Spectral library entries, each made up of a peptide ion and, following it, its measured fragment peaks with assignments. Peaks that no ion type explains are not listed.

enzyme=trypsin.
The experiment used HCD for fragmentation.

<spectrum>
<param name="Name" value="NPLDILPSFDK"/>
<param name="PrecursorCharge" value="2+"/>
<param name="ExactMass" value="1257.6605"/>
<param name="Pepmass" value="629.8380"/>
<mz>1047.581 934.491 819.462 706.379 593.295 447.187 439.257 326.172 325.189 308.161 262.141 229.117 227.176 212.104 211.145 201.124 199.181 195.076 184.108 183.150 147.113 130.087 129.103 120.081</mz>
<intensity>13 39 17 34 100 22 14 20 12 25 14 13 22 13 23 13 50 14 15 33 33 24 39 50</intensity>
<label>"y9" "y8" "y7" "y6" "y5" "int(PSFD)" "int(PLDI)" "int(PLD)" "b3" "b3-17" "y2" "int(LD)" "int(IL)" "b2" "int(PL)" "int(LD-28)" "int(IL-28)" "b2-17" "a2" "int(PL-28)" "y1" "y1-17" "y1-18" "Imm-F"</label>
</spectrum>
Probability correct: 0.99

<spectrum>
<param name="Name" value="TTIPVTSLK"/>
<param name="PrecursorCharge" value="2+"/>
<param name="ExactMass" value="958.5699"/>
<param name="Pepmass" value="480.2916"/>
<mz>757.490 644.399 448.278 385.211 322.704 298.178 203.101 185.093 175.107 147.113 130.087 129.103</mz>
<intensity>15 100 26 16 22 22 30 41 17 46 42 69</intensity>
<label>"y7" "y6" "y4" "int(PVTS)" "y6^2" "b3-18" "b2" "b2-18" "a2" "y1" "y1-17" "y1-18"</label>
</spectrum>
Probability correct: 0.99

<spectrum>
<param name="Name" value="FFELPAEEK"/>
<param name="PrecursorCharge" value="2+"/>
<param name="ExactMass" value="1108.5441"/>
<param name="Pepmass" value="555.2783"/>
<mz>815.415 573.289 427.183 387.191 298.139 295.145 276.159 267.149 147.113 130.087 129.102 120.081</mz>
<intensity>9 33 7 6 10 13 6 31 12 6 15 100</intensity>
<label>"y7" "y5" "int(PAEE)" "y3-18" "int(PAE)" "b2" "y2" "a2" "y1" "y1-17" "y1-18" "Imm-F"</label>
</spectrum>
Probability correct: 0.98

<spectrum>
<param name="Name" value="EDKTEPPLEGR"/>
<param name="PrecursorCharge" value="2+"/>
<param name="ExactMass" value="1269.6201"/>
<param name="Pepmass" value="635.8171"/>
<mz>898.463 880.456 797.416 779.402 668.373 651.346 626.811 603.260 585.252 571.320 513.783 474.223 456.209 355.162 244.131 232.141 227.066 175.120</mz>
<intensity>25 4 17 6 100 10 6 5 9 12 4 6 11 5 6 12 3 9</intensity>
<label>"y8" "y8-18" "y7" "y7-18" "y6" "y6-17" "prec-18^2" "b5" "b5-18" "y5" "y9^2" "b4" "b4-18" "b3-18" "int(DK)" "y2" "b2-18" "y1"</label>
</spectrum>
Probability correct: 0.99

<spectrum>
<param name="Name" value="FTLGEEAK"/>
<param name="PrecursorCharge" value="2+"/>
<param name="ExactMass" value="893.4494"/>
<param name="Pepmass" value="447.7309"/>
<mz>747.388 729.379 646.341 533.257 476.235 429.199 387.149 347.193 329.182 316.114 300.156 249.124 231.114 221.129 218.151 215.139 200.140 197.129 187.144 187.071 171.113 147.113 143.118 130.086 129.102 120.081</mz>
<intensity>18 3 29 22 2 3 4 5 6 6 3 8 7 23 12 3 2 6 6 7 3 9 3 6 14 100</intensity>
<label>"y7" "y7-18" "y6" "y5" "y4" "int(LGEE)" "int(GEEA)" "y3" "y3-18" "int(GEE)" "int(LGE)" "b2" "b2-18" "a2" "y2" "int(TL)" "y2-18" "int(TL-18)" "int(TL-28)" "int(GE)" "int(LG)" "y1" "int(LG-28)" "y1-17" "y1-18" "Imm-F"</label>
</spectrum>
Probability correct: 0.99